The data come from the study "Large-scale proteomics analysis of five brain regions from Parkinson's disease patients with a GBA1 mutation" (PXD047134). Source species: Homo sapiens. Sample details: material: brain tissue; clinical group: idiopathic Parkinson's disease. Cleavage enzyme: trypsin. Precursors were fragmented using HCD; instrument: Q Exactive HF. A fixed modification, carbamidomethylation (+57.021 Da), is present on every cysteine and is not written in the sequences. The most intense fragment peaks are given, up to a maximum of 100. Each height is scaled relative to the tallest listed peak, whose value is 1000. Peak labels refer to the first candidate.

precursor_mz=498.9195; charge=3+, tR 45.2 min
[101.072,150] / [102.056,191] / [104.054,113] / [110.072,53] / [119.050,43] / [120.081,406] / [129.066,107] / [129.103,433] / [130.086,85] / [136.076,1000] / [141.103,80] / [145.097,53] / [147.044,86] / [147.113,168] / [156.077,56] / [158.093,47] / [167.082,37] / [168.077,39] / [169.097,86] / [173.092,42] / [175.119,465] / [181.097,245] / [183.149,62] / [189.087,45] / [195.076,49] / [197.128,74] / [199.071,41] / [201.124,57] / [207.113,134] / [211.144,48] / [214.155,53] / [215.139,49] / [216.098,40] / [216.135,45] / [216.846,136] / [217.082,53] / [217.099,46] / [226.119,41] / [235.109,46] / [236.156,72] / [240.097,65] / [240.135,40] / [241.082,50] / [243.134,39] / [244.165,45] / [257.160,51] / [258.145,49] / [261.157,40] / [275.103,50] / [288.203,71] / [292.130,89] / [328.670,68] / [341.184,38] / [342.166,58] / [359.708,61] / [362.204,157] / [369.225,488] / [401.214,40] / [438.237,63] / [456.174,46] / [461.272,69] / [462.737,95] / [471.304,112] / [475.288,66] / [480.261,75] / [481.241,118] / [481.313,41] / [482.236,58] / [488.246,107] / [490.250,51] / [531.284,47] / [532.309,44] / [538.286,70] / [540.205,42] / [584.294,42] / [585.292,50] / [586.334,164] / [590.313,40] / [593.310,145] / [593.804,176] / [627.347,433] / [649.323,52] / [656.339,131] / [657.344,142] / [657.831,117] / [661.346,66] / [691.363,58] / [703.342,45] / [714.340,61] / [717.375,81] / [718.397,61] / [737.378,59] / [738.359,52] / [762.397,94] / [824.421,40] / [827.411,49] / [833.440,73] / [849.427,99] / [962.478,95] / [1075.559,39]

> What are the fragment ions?
y1 +K at 147.113; y3 +SQ at 362.204; y4 +L at 475.288; y6^2 +DK at 359.708; y7 +D at 833.440; y8 +E at 962.478; y9 +L at 1075.559; y9^2 at 538.286; b2 +YQ at 292.130; y1-H2O at 129.103; y1-NH3 at 130.086; y2-H2O at 257.160; y2-NH3 at 258.145; y3-NH3^2 at 173.092; y10-H2O^2 at 593.310; y10-NH3^2 at 593.804; y11-H2O^2 at 657.344; y11-NH3^2 at 657.831; b2-NH3 at 275.103; imm Q at 101.072; imm E at 102.056; imm Y at 136.076

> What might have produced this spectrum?
YQQLEDDKLSQK
Confidence in the match: 99%

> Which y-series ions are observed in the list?
y1, y3, y4, y6, y7, y8 and y9.